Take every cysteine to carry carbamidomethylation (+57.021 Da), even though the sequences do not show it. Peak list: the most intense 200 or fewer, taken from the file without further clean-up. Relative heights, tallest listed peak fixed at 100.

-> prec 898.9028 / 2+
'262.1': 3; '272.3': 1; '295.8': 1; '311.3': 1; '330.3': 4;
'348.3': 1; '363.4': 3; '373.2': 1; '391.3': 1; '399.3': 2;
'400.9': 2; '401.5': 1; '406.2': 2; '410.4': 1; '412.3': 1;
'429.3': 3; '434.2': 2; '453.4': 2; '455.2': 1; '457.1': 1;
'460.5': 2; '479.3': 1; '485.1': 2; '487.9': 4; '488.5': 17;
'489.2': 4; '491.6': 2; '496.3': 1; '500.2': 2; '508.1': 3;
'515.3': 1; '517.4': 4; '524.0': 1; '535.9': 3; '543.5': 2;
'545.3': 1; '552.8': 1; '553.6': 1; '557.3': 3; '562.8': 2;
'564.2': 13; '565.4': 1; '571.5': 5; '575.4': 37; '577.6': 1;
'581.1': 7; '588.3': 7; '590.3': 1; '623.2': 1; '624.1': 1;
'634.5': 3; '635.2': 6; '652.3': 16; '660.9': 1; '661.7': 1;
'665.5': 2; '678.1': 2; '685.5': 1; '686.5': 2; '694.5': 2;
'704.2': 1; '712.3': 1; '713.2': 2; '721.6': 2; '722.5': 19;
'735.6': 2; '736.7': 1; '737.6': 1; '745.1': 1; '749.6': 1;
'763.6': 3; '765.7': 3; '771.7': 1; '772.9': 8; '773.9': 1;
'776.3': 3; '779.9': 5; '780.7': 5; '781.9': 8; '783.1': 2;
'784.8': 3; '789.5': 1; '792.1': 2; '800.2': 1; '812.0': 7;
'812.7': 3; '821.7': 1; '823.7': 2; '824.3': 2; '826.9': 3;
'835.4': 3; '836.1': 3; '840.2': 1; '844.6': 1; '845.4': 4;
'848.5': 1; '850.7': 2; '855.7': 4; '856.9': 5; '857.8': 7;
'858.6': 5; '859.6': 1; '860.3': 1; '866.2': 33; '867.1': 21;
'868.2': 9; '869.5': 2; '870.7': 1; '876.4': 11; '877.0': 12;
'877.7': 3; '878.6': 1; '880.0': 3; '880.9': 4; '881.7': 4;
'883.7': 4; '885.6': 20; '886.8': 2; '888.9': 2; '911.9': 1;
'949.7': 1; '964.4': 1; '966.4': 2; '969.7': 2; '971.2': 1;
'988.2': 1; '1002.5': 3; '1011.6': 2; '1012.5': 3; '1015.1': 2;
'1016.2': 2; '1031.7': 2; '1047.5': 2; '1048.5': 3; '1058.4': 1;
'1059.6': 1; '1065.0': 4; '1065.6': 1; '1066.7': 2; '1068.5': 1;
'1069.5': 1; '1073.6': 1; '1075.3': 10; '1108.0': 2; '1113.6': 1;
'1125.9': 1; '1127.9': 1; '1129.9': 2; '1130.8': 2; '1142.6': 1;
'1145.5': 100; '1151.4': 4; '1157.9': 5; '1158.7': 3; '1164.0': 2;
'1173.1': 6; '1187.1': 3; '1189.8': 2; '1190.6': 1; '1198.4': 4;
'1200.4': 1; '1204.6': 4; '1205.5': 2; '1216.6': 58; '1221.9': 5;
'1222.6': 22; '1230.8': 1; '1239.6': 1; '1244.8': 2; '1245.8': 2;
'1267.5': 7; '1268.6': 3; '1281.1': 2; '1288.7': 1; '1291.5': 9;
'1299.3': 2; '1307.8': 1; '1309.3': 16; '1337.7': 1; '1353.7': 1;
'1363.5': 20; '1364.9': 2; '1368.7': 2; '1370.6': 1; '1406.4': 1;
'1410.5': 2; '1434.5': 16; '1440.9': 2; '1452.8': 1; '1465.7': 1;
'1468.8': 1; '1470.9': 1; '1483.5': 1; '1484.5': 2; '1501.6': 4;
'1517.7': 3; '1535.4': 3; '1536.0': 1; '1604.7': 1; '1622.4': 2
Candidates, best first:
1) YAQAM(ox)APYYFSPESR	0.99
Modifications: oxidation on M5
Theoretical neutral mass: 1795.7876 Da
Matched intensity: 47%
Order not shown by the fragments: Y1-Q3, P12-E13, S14-R15
Peak identities: y(2) 262.1, b(3) 363.4, y(4) 488.5, y(5)-H2O 557.3, b(5)-NH3 564.2, y(5) 575.4, b(6)-NH3 635.2, b(6) 652.3, y(6) 722.5, y(13)-H2O++ 772.9, y(7) 885.6, a(9) 1047.5, y(8) 1048.5, b(9) 1075.3, y(9) 1145.5, b(10)-H2O 1204.6, y(10) 1216.6, b(10) 1222.6, b(11)-H2O 1291.5, b(11) 1309.3, y(11) 1363.5, y(12) 1434.5, b(13)-H2O 1517.7

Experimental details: Sample conditions: organism: Thraustochytrium sp; strain: ATCC 26185; material: cells; treatment: NaCl 0 g/L. Cleaved with trypsin. Fragmentation | CID. Fragment masses are of low resolution, good to about 0.5 m/z.